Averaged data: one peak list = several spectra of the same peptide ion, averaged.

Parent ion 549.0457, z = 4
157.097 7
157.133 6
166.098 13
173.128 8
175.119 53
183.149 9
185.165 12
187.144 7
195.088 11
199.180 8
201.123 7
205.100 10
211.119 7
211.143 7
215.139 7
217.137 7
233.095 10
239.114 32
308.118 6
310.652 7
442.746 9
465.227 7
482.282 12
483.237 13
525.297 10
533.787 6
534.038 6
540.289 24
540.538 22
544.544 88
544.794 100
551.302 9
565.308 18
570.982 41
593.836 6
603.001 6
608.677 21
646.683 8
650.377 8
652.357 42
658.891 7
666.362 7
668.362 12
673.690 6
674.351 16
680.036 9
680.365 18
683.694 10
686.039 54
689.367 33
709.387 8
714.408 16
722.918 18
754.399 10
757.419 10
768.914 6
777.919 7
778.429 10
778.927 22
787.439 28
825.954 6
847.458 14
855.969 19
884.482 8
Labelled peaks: y1 +R (175.119), y10 2+ (658.891), y11 2+ +Q (722.918), y11 3+ (482.282), y12 2+ +E (787.439), y12 3+ (525.297), y13 2+ +H (855.969), y13 3+ (570.982), y14 3+ +I (608.677), y15 3+ +M (652.357), y16 3+ +T (686.039), b2 +HT (239.114), b4 +MI (483.237), b5 2+ +H (310.652), b12 2+ (754.399), b16 3+ (673.690), y9-NH3 2+ (593.836), y10-NH3 2+ (650.377), y11-NH3 2+ (714.408), y12-H2O 2+ (778.429), y12-NH3 2+ (778.927), y13-NH3 2+ (847.458), b4-H2O (465.227), a2 (211.119), p-H2O 4+ (544.544), p-NH3 4+ (544.794), int. IT-CO (187.144), int. TM-CO (205.100), int. IT (215.139), int. TM (233.095)
Sequences that fit:
1. HTMIHEQITRLFHAFRR (confidence 99%)
Modified residues: none | Molecular formula: C98H153N33O23S | Theoretical neutral mass: 2192.1538 Da | Explained intensity: 66% | Cleavages seen: 9 of 16 | Protein: Citrate synthase (gltA, P0ABH7) | Position in protein: 111-127 | Taxon: Escherichia coli | Order not shown by the fragments: I8-F12, H13-R16

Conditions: Origin (species): Escherichia coli. Spectra were acquired by HCD fragmentation.